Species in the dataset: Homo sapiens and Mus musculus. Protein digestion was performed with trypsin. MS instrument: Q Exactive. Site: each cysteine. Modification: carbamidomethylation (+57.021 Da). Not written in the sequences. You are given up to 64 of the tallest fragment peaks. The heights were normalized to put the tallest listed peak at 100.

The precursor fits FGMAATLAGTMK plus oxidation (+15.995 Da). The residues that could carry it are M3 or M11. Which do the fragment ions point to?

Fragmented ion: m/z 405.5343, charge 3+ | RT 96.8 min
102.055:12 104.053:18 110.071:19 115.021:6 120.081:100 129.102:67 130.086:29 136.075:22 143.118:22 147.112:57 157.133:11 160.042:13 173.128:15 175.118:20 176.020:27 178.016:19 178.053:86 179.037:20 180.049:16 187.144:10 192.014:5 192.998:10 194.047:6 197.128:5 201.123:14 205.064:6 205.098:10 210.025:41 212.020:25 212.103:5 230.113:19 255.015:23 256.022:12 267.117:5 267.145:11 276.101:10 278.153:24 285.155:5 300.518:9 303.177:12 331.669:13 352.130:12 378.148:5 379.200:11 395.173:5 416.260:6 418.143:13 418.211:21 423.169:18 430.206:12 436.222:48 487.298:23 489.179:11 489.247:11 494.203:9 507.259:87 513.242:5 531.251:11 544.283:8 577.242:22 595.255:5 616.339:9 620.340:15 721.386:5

Judged by y2 at 278.153, y4 at 436.222 and y5 at 507.259, the fit is to M3 and not to M11. The location is M3: FGM[Oxidation]AATLAGTMK.

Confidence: 99%
What each peak is:
  147.112 y1
  278.153 y2
  379.200 y3
  436.222 y4
  507.259 y5
  620.340 y6
  721.386 y7
  205.098 b2
  352.130 b3
  423.169 b4
  494.203 b5
  595.255 b6
  129.102 y1-H2O
  130.086 y1-NH3
  418.211 y4-H2O
  489.247 y5-H2O
  430.206 b5-CH4SO
  531.251 b6-CH4SO
  577.242 b6-H2O
  395.173 a4
  205.064 internal GM[Oxidation]
  212.103 internal AGT-H2O
  230.113 internal AGT
  276.101 internal GM[Oxidation]A
  104.053 Imm-M
  120.081 Imm-F